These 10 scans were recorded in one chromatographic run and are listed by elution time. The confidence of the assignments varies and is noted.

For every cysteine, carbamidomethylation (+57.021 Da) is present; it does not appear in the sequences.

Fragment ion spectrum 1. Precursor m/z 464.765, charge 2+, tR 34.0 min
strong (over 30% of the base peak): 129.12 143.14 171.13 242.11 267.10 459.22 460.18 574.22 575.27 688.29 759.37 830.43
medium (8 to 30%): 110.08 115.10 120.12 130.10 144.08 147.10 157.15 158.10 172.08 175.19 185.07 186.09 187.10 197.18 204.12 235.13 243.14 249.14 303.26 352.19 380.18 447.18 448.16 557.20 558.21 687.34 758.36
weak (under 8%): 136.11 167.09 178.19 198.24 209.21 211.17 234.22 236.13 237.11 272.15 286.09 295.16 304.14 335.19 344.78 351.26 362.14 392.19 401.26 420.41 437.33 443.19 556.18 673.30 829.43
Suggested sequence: VAALN[+0.9840]GLNR
Estimated probability: 85%
Lower-ranked matches: VAALNGLN[+0.9840]R (confidence 15%)
The peaks do not settle the modification site.
Molecular formula: C39H69N13O13; Neutral mass: 927.515 Da; Order not shown by the fragments: G6-N8
Ion assignments, assuming the first:
143.14  a2+
157.15  y1-H2O+
171.13  b2+
175.19  y1+
242.11  b3+
272.15  y2-NH3+
459.22  y4+
557.20  y5-NH3+
574.22  y5+
687.34  y6+
758.36  y7+
829.43  y8+

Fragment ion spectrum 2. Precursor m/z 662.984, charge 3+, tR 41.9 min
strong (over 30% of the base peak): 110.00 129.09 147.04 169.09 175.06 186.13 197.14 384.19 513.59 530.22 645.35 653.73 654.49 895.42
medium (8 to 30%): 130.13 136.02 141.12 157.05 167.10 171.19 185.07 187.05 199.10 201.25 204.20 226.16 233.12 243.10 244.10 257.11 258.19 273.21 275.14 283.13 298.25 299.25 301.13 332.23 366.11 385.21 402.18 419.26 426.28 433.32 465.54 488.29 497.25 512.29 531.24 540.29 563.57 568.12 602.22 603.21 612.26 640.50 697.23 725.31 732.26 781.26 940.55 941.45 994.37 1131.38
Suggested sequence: [+26.0157]-LGTQANNMHVYSDPTGQK
Estimated probability: 90%
Neutral mass: 1985.930 Da; Order not shown by the fragments: L1-G2, A5-N7, M8-H9
Ion assignments:
110.00  H immonium
129.09  y1-H2O+
136.02  Y immonium
147.04  y1+
169.09  a2+
197.14  b2+
258.19  y2-NH3+
275.14  y2+
298.25  b3+
332.23  y3+
426.28  b4+
433.32  y4+
488.29  b9-H2O++
497.25  b5+ or b9++
512.29  y5-H2O+
530.22  y5+
531.24  y5+ isotope
645.35  y6+
725.31  b7+
732.26  y7+
781.26  y14++
895.42  y8+
994.37  y9+

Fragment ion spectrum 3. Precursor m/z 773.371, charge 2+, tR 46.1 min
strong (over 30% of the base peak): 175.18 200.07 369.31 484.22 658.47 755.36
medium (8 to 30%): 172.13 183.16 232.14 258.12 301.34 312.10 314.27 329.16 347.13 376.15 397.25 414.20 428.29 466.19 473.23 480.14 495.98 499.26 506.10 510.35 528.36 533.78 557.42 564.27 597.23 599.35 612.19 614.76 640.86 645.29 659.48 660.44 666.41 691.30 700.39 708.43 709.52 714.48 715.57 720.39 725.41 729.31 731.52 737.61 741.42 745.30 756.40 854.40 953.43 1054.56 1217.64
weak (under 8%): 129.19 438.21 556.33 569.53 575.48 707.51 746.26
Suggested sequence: AQEYTVEQLN[+0.9840]HGR
Estimated probability: 99%
Molecular formula: C65H100N20O24; Neutral mass: 1544.727 Da; Order not shown by the fragments: A1-Q2
Ion assignments:
172.13  a2+
175.18  y1+
183.16  b2-NH3+
200.07  b2+
232.14  y2+
312.10  b3-NH3+
329.16  b3+
369.31  y3+
466.19  y4-H2O+
484.22  y4+
597.23  y5+
725.41  y6+
854.40  y7+
953.43  y8+
1054.56  y9+
1217.64  y10+

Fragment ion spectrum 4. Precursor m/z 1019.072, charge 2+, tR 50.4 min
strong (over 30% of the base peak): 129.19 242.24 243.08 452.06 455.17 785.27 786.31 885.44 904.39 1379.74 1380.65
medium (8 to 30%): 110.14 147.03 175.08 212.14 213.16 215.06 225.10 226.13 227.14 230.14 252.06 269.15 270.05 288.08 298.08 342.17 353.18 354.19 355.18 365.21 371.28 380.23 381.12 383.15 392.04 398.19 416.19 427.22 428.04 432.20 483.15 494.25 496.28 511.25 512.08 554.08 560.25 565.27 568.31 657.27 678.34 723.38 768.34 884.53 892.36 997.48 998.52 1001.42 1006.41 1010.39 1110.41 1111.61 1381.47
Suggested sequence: LQEGTKPTALLVPQ[+0.9840]QGVTR
Estimated probability: 80%
Lower-ranked matches: LQEGTKPTALLVPQQ[+0.9840]GVTR (confidence 10%)
The peaks do not settle the modification site.
Neutral mass: 2036.129 Da
Ion assignments, assuming the first:
175.08  y1+
225.10  b2-NH3+
242.24  b2+
353.18  b3-H2O+
371.28  b3+
432.20  y4+
511.25  b5-H2O+
560.25  y5+
657.27  b6+
768.34  y7-H2O+
786.31  y7+
885.44  y8+
998.52  y9+
1111.61  y10+
1380.65  y13+
1381.47  y13+ isotope

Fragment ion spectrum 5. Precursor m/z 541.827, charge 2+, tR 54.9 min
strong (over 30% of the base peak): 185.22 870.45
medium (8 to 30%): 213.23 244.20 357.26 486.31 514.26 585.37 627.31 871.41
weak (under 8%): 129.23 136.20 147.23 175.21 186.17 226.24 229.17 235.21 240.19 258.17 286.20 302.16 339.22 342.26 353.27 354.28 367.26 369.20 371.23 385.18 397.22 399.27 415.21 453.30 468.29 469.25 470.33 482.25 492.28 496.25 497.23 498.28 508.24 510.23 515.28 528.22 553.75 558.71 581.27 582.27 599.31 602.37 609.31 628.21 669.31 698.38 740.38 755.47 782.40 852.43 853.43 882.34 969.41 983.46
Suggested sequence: VIN[+0.9840]GIVELPK
Estimated probability: 99%
Molecular formula: C50H87N11O15; Neutral mass: 1081.639 Da; Order not shown by the fragments: none
Ion assignments:
147.23  y1+
185.22  a2+
213.23  b2+
226.24  y2-H2O+
244.20  y2+
357.26  y3+
385.18  b4+
468.29  y4-H2O+
486.31  y4+
492.28  y9++
585.37  y5+
755.47  y7+
852.43  y8-H2O+
870.45  y8+
871.41  y8+ isotope
983.46  y9+

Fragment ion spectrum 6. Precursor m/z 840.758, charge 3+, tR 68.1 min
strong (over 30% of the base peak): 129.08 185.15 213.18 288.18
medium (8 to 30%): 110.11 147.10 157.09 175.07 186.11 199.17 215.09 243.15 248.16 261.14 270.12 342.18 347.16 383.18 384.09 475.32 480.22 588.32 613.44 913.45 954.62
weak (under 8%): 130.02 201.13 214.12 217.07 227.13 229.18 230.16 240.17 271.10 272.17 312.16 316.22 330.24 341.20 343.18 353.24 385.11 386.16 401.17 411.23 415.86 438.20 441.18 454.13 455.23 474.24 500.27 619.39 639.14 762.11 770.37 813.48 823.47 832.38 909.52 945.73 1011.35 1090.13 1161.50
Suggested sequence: VLESAIANAEHNDGADIDD[-18.0106]LKVTK
Estimated probability: 55%
Lower-ranked matches: VLESAIANAEHNDGADID[-18.0106]DLKVTK (confidence 25%)
The peaks do not settle the modification site.
Neutral mass: 2519.252 Da
Ion assignments, assuming the first:
110.11  H immonium
129.08  y1-H2O+
147.10  y1+
185.15  a2+
213.18  b2+
215.09  b4++
230.16  y2-H2O+
248.16  y2+
330.24  y3-NH3+
342.18  b3+
347.16  y3+
411.23  b4-H2O+
475.32  y4+
500.27  b5+
588.32  y5+
613.44  b6+
762.11  y14++
913.45  y8+
954.62  y18++
1090.13  y21++

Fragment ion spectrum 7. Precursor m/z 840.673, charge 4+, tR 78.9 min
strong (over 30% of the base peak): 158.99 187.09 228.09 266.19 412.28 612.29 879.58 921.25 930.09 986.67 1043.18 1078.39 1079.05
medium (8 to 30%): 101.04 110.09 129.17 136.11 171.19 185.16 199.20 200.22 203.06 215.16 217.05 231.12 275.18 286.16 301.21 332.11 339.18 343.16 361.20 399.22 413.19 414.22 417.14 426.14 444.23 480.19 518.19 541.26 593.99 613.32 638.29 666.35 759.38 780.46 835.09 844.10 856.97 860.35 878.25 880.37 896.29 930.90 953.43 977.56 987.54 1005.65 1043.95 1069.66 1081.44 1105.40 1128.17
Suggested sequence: DAN[+0.9840]DTGSTDVQVALLTAQINHLQGHFAEHKK
Estimated probability: 90%
Molecular formula: C144H227N43O50; Neutral mass: 3358.663 Da; Order not shown by the fragments: D1-A2, N3-D4, G6-D9, V10-Q11, Q18-N20, H21-L22
Ion assignments:
110.09  H immonium
158.99  a2+
187.09  b2+
275.18  y2+
412.28  y3+
417.14  b4+
518.19  b5+
541.26  y4+
612.29  y5+
666.35  y11++
759.38  y6+
844.10  y14++
860.35  b9-H2O+
878.25  b9+
879.58  y15++
896.29  y7+
930.09  y16++
953.43  y8+
986.67  y17++
1043.18  y18++
1079.05  y19++
1081.44  y9+
1105.40  b11+
1128.17  y20++

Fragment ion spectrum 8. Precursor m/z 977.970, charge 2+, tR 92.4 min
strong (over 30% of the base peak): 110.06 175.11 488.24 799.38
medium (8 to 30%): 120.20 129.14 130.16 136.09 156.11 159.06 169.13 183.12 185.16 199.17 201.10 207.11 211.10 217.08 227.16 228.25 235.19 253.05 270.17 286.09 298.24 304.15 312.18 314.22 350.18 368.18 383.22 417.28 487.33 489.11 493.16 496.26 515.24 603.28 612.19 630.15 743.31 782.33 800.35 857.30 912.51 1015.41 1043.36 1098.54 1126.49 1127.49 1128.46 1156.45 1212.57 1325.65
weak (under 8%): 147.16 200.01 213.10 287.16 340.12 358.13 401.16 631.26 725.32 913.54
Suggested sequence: HN[+0.9840]DFDLNWIPVDAIER
Estimated probability: 98%
Molecular formula: C88H127N23O28; Neutral mass: 1953.925 Da; Order not shown by the fragments: H1-N2, P10-V11
Ion assignments:
159.06  W immonium
175.11  y1+
253.05  b2+
286.09  y2-H2O+
304.15  y2+
340.12  a3+
368.18  b3+
417.28  y3+
488.24  y4+
489.11  y4+ isotope
515.24  b4+
603.28  y5+
612.19  b5-H2O+
630.15  b5+
631.26  b5+ isotope
725.32  b6-H2O+
743.31  b6+
782.33  y7-NH3+
799.38  y7+
800.35  y7+ isotope
857.30  b7+
912.51  y8+
913.54  y8+ isotope
1015.41  a8+
1043.36  b8+
1098.54  y9+
1128.46  a9+
1156.45  b9+
1212.57  y10+
1325.65  y11+

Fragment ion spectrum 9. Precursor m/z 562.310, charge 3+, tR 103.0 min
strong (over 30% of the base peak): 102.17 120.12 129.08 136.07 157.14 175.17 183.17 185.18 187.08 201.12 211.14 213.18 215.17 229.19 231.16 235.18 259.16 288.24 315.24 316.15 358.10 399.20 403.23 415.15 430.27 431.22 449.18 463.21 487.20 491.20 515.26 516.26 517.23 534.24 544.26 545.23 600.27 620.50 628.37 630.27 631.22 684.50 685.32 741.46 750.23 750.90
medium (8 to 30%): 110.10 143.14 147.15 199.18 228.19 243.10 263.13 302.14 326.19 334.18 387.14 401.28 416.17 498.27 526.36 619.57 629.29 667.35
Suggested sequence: unassigned
Neutral mass: 1683.908 Da

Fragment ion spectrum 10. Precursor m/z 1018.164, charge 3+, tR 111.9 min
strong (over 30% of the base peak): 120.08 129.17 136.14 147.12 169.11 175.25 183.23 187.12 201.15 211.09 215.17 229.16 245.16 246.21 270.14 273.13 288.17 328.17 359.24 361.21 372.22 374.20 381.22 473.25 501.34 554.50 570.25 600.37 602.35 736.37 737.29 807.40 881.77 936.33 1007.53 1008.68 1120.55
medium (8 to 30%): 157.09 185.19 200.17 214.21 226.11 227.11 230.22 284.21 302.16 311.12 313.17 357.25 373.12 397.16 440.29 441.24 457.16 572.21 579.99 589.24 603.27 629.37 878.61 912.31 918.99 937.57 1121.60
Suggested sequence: TKEPGAQAEPLYLDVM[+15.9949]TALAEAFNNGER picked at isotope +1
Estimated probability: 90%
Molecular formula: C132H207N35O46S; Neutral mass: 3051.470 Da (M+1 peak); Order not shown by the fragments: T1-E3, P4-A18, G26-E27
Ion assignments:
120.08  F immonium
136.14  Y immonium
157.09  y1-H2O+
175.25  y1+
359.24  b3+
361.21  y3+
457.16  y4-H2O+ or b9++
572.21  y5-NH3+
589.24  y5+
736.37  y6+
807.40  y7+
936.33  y8+
1007.53  y9+
1008.68  y9+ isotope
1120.55  y10+
1121.60  y10+ isotope

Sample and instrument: The material is from Salmonella phage SPN3US. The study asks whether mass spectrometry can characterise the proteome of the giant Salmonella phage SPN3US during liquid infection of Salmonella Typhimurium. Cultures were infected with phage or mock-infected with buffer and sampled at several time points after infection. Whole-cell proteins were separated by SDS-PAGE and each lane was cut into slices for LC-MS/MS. The sample: material: cells; medium: M9CA medium with glucose. Proteolytic enzyme: trypsin. The experiment used Orbitrap Fusion Lumos as its mass spectrometer. Fragment m/z values are accurate only to about 0.5.